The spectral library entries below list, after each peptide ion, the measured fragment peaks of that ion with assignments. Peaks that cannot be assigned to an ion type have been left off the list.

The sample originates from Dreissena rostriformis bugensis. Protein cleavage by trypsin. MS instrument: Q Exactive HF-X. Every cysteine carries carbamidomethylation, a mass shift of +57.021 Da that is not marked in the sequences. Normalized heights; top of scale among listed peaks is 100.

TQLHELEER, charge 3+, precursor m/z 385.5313
101.071/12.00 "immonium Q";102.055/20.33 "immonium E";110.072/100.00 "immonium H";158.092/11.54 "y1-NH3";175.119/62.63 "y1";213.087/6.80 "b2-NH3";223.155/11.06 "internal LH-CO";230.113/8.13 "b2";251.150/21.89 "internal LH";267.109/13.03 "internal HE"
286.151/13.34 "y2-H2O";304.161/50.75 "y2";362.182/21.18 "internal LHE-H2O";380.192/10.13 "internal LHE";406.698/61.30 "y6++";415.192/7.68 "y3-H2O";433.204/27.22 "y3";463.235/9.59 "y7++";518.265/7.80 "y8-H2O++";518.758/18.70 "y8-NH3++"
546.289/38.32 "y4";657.320/13.97 "y5-H2O";675.331/70.18 "y5";812.388/24.42 "y6"
Reliability: 99%

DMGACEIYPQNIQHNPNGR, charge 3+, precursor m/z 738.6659
110.071/7.50 "immonium H";133.043/14.90 "immonium C(cam)";136.076/19.41 "immonium Y";175.119/11.66 "y1";219.080/48.14 "a2";226.118/13.56 "internal PQ";247.075/33.96 "b2";262.085/7.89 "internal CE-CO";289.098/9.84 "internal GAC";290.080/33.03 "internal CE"
304.097/70.46 "b3";340.162/11.44 "internal PQN";361.115/6.04 "internal ACE";375.132/8.78 "b4";403.165/30.86 "internal CEI";418.141/11.04 "internal GACE";443.238/54.59 "y4";453.244/9.17 "internal PQNI";525.265/6.13 "y9++";557.280/31.32 "y5"
580.788/10.11 "y10-NH3++";629.309/8.09 "y11-NH3++";637.821/100.00 "y11++";694.337/37.16 "y6";710.842/10.19 "y12-NH3++";718.359/7.09 "internal PQNIQH";719.354/55.76 "y12++";775.885/9.05 "y13++";805.370/6.63 "y7-NH3";822.395/29.74 "y7"
840.414/13.61 "y14++";920.425/5.94 "y15++";935.475/12.30 "y8";1049.520/13.09 "y9";1177.569/6.33 "y10";1257.601/5.94 "y11-NH3";1274.638/59.18 "y11";1437.704/10.70 "y12"
Reliability: 99%